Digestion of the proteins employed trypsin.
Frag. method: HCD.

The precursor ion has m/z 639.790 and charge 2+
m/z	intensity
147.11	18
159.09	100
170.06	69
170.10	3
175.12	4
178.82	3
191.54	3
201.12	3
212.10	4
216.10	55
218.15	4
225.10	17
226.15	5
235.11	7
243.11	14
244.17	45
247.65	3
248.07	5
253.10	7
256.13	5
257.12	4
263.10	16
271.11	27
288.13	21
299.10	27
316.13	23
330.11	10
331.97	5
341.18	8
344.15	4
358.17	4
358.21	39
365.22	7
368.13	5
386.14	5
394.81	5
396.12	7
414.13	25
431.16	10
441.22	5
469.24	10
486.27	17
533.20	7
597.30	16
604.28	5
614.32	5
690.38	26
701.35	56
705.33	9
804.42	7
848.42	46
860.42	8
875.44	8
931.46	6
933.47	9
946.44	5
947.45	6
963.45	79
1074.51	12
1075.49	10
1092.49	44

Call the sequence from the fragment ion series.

Neutral precursor mass: 1277.565 Da, from m/z 639.790 at charge 2+.

Starting from water plus a proton (19.018), the y series reads from the C-terminus:
y1 147.11: +128.09 = K
y2 244.17: +97.06 = P
y3 358.21: +114.04 = N
y4 486.27: +128.06 = Q
y5 614.32: +128.05 = Q
y6 701.35: +87.03 = S
y7 848.42: +147.07 = F
y8 963.45: +115.03 = D
y9 1092.49: +129.04 = E
The gap from the last y ion to the whole peptide (MH+) is 186.08, which corresponds to W

The b ladder begins at 1.007 (a proton) and is read from the N-terminus:
b2 316.13: +315.12 = possibly E + W (order not shown)
b3 431.16: +115.03 = D

The peptide in the match is WEDFSQQNPK, at 1277.568 Da by calculation.

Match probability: 0.99
Fragment ions:
147.11: y1
159.09: W immonium
212.10: internal-NP
226.15: y2-H2O
235.11: internal-FS
244.17: y2
257.12: internal-QQ
263.10: internal-DF
288.13: a2
316.13: b2
341.18: y3-NH3
344.15: internal-SQQ
358.21: y3
431.16: b3
469.24: y4-NH3
486.27: y4
597.30: y5-NH3
614.32: y5
701.35: y6
848.42: y7
963.45: y8
1092.49: y9